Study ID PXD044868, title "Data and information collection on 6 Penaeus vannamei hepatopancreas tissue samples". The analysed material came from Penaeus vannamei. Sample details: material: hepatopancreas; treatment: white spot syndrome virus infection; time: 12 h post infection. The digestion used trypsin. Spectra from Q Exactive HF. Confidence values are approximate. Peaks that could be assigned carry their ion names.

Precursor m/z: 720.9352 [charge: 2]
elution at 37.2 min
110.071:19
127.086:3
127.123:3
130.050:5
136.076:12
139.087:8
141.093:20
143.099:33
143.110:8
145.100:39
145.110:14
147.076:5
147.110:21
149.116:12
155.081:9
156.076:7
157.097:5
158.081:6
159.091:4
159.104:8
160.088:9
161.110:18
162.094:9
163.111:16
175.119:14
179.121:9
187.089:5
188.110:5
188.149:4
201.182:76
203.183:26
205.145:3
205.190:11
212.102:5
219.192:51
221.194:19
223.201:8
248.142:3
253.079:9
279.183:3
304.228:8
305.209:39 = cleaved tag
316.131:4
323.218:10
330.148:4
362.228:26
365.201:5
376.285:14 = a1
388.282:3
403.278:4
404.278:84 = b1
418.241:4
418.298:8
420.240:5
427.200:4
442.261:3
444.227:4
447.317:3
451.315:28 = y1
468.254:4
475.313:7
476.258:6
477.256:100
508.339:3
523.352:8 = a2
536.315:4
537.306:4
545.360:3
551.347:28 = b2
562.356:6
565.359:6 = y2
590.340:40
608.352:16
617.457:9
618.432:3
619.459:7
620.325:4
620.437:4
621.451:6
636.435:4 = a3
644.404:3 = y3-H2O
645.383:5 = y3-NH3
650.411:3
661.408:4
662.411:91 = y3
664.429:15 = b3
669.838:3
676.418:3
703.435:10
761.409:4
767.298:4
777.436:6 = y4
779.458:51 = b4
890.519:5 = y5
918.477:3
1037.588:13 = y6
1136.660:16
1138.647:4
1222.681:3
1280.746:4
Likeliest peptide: [+304.2054]-VFLDPNK[+304.2054]
Confidence: very high, 98%
Competing matches: none in contention
Calculated monoisotopic mass: 1439.8598 Da; Precursor error: -2.7 ppm; Explained intensity: 30%; Species: Penaeus vannamei; Precursor neutral mass: 1439.856 Da